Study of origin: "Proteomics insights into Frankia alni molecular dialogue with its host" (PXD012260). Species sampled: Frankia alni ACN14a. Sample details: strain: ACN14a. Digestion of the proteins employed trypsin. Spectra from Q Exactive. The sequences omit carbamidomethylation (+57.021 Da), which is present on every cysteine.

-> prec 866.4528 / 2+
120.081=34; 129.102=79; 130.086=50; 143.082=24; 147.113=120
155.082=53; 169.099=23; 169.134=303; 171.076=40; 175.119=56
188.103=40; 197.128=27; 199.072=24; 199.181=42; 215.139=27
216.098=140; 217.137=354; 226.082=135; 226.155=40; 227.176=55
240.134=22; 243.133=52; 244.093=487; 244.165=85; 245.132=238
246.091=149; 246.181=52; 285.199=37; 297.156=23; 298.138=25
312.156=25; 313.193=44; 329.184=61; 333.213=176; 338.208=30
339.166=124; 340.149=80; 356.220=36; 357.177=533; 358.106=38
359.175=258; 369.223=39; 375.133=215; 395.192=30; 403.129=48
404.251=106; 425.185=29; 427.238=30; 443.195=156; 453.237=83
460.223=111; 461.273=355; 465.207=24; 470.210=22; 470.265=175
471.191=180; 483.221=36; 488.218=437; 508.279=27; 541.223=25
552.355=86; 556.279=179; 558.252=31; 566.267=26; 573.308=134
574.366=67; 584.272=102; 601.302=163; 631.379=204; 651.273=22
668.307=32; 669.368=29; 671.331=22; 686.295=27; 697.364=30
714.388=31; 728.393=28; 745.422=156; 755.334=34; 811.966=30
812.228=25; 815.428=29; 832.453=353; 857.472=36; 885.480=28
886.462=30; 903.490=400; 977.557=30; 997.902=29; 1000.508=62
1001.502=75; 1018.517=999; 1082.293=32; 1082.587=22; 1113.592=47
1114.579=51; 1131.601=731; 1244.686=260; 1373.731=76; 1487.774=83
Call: LMNELIDASNGLGASVK
Estimated probability: 0.99
Modifications: none; Calculated mass: 1730.8873 Da; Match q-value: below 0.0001; Protein match: Small ribosomal subunit protein uS7 (rpsG, Q0RRS5)
Peak labels:
129.102 → y1-H2O
130.086 → y1-NH3
147.113 → y1
199.181 → internal LI-CO
215.139 → internal EL-CO
216.098 → internal GAS
217.137 → a2
226.082 → internal NE-H2O
227.176 → internal LI
243.133 → internal EL
244.093 → internal NE
245.132 → b2
246.091 → internal MN
246.181 → y2
329.184 → internal LGAS
333.213 → y3
338.208 → internal ELI-H2O
339.166 → internal NEL-H2O
356.220 → internal ELI
357.177 → internal NEL
359.175 → b3
375.133 → internal MNE
404.251 → y4
460.223 → a4
461.273 → y5
470.210 → b4-H2O
470.265 → internal NELI
471.191 → b4-NH3
488.218 → b4
573.308 → a5
584.272 → b5-NH3
601.302 → b5
631.379 → y7
697.364 → b6-NH3
714.388 → b6
728.393 → y8-NH3
745.422 → y8
815.428 → y9-NH3
832.453 → y9
885.480 → y10-H2O
886.462 → y10-NH3
903.490 → y10
1000.508 → y11-H2O
1018.517 → y11
1113.592 → y12-H2O
1114.579 → y12-NH3
1131.601 → y12
1244.686 → y13
1373.731 → y14
1487.774 → y15